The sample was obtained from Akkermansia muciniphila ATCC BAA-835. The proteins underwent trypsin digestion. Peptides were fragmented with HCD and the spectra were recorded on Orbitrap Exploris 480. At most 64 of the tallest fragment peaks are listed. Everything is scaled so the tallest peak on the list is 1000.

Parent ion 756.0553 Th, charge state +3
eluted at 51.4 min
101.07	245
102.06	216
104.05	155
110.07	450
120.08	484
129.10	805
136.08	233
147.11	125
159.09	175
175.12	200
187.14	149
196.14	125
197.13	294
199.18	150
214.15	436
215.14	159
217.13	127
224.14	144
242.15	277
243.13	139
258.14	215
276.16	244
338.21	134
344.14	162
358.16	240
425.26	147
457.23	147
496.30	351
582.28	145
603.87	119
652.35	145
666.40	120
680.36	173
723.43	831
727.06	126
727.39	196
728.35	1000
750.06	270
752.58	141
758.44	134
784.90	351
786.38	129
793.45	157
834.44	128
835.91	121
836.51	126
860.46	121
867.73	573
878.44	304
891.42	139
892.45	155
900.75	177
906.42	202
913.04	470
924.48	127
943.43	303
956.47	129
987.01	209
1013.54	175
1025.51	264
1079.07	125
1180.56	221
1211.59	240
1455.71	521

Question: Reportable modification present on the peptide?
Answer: No reportable modification.

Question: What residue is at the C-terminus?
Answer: Lysine, symbol K.

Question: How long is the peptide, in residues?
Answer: Residues: 18.

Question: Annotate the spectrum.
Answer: 101.07 a1, 102.06 immonium E, 120.08 immonium F, 129.10 y1-H2O, 136.08 immonium Y, 147.11 y1, 159.09 immonium W, 214.15 a2, 215.14 int. LE-CO, 224.14 b2-H2O, 242.15 b2, 243.13 int. LE, 258.14 y2-H2O, 276.16 y2, 338.21 b3-NH3, 344.14 int. EDV, 358.16 int. LED, 457.23 int. LEDV, 582.28 b5-NH3, 680.36 b6-H2O, 728.35 y11^2, 750.06 precursor-H2O^3, 784.90 y12^2, 793.45 b7-H2O, 834.44 y13^2, 878.44 y7, 956.47 y15^2, 987.01 b16-H2O^2, 1025.51 y8, 1211.59 y9, 1455.71 y11

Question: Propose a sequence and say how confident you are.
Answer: QLLEDVLPFWFPRAYDEK
How sure: high